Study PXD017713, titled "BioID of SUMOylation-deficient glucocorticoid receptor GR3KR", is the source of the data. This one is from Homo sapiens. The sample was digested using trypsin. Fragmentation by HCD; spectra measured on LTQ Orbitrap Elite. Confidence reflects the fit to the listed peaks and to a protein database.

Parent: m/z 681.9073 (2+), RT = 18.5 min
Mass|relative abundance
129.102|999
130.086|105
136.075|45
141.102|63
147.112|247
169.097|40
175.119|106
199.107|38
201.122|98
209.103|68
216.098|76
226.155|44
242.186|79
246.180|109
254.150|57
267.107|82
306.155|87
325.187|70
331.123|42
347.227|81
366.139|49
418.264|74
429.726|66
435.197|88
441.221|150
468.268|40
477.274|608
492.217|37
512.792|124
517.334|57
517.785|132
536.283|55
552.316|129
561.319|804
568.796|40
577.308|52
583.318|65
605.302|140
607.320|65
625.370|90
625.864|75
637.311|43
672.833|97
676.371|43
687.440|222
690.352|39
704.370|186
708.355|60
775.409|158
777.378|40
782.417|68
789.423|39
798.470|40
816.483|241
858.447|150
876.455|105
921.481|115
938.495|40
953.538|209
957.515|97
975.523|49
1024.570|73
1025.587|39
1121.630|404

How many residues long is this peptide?
13 amino acid residues.

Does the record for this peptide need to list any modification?
No.

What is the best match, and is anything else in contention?
LKPAHEGLVATVK
Probability correct: 99%

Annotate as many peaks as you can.
129.102 [y1-H2O], 130.086 [y1-NH3], 141.102 [int. PA-CO], 147.112 [y1], 169.097 [int. PA], 201.122 [int. TV], 209.103 [int. AH], 226.155 [int. KP], 242.186 [b2], 246.180 [y2], 267.107 [int. HE], 306.155 [int. PAH], 347.227 [y3], 418.264 [y4], 435.197 [int. PAHE], 468.268 [y9-H2O++], 477.274 [y9++], 492.217 [int. PAHEG], 512.792 [y10++], 517.334 [y5], 552.316 [y11-H2O++], 561.319 [y11++], 605.302 [int. PAHEGL], 625.370 [y12++], 676.371 [b6], 687.440 [y7], 798.470 [y8-H2O], 816.483 [y8], 953.538 [y9], 1024.570 [y10], 1121.630 [y11]

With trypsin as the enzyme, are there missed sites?
No.

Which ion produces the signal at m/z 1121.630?
The annotation at m/z 1121.630 is y11, which stands for the last 11 residues (PAHEGLVATVK), charge 1+.

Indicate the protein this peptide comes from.
Nuclear receptor corepressor 2 (NCOR2, Q9Y618), residues 1407 to 1419.